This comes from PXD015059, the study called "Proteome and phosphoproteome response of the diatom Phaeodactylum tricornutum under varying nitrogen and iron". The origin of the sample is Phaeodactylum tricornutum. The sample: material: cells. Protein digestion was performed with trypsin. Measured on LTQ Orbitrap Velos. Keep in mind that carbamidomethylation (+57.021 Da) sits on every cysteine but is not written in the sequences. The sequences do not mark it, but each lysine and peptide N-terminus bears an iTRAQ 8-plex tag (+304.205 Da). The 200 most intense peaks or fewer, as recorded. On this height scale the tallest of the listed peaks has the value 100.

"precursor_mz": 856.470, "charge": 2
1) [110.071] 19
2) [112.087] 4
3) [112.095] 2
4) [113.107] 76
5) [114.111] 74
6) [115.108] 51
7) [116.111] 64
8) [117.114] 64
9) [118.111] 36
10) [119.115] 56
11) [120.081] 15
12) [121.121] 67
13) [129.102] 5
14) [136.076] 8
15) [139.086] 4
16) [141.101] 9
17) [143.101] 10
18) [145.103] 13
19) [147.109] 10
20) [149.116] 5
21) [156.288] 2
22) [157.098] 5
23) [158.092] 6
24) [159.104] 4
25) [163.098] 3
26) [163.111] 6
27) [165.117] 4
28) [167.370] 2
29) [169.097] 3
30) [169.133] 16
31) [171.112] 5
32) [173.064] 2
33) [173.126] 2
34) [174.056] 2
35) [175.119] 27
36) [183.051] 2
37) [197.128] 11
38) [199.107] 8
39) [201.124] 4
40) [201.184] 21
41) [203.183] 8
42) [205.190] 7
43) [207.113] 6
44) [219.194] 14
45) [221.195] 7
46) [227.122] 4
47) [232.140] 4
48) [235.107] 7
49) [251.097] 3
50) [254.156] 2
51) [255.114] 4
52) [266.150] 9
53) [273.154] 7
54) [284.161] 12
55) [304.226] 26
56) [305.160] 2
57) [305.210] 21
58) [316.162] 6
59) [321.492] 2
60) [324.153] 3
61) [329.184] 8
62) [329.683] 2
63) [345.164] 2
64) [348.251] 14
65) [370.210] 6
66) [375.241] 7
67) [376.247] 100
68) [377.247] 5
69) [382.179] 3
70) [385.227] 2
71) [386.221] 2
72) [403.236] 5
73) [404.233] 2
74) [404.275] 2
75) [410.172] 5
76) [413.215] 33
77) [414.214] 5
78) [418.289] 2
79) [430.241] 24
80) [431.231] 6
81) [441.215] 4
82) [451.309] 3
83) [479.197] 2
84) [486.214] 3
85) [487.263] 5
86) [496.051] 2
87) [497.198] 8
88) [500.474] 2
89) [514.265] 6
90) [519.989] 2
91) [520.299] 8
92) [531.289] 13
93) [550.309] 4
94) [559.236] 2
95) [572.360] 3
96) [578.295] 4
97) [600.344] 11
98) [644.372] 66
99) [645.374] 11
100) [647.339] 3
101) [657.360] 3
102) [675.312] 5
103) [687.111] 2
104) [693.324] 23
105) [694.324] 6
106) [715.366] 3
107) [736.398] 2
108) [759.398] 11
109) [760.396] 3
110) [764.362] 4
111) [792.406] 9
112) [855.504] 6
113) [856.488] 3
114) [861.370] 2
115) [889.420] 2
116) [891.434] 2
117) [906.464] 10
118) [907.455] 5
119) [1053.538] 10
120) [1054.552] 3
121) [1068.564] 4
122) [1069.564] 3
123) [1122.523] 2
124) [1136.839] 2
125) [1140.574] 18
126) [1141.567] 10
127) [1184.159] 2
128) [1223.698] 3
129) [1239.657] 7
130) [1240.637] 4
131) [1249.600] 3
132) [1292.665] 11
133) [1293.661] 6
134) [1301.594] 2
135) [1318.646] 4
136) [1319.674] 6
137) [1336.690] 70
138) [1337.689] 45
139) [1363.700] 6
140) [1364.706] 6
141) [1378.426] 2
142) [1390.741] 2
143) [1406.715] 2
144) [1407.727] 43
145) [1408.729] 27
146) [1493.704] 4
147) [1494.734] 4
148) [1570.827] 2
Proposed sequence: APVSFFDITPTGR
Assignment confidence: 0.99
Elemental formula: C72[13C]7H122N19[15N]O22
Calculated monoisotopic mass: 1710.9248 Da
Intensity explained: 67%
Cleavages seen: 10 of 12
Organism: Phaeodactylum tricornutum
Annotation:
- y1, 175.119
- y2, 232.140
- y4, 430.241
- y5, 531.289
- y6, 644.372
- y7, 759.398
- y8, 906.464
- y9, 1053.538
- y10, 1140.574
- y12, 1336.690
- b1, 376.247
- b7, 1068.564
- y1-NH3, 158.092
- y3-NH3, 316.162
- y4-NH3, 413.215
- y5-NH3, 514.265
- y12-NH3, 1319.674
- a1, 348.251
- internal-PV-CO, 169.133
- internal-TP-CO, 171.112
- internal-PV, 197.128
- internal-TP, 199.107
- internal-SF-CO, 207.113
- internal-SF, 235.107
- internal-PVS-H2O, 266.150
- internal-PVS, 284.161
- internal-SFF, 382.179
- internal-FFD, 410.172
- internal-PVSF, 431.231
- internal-PVSFF, 578.295
- internal-PVSFFD, 693.324
- immonium R-NH3, 112.087
- cleaved tag, 305.210
- reporter ion, 113.107
- reporter ion, 114.111
- reporter ion, 115.108
- reporter ion, 116.111
- reporter ion, 117.114
- reporter ion, 118.111
- reporter ion, 119.115
- reporter ion, 121.121
- b1 isotope, 377.247
- y6 isotope, 645.374
- internal-PVSFFD isotope, 694.324
- y7 isotope, 760.396
- b7 isotope, 1069.564
- y12 isotope, 1337.689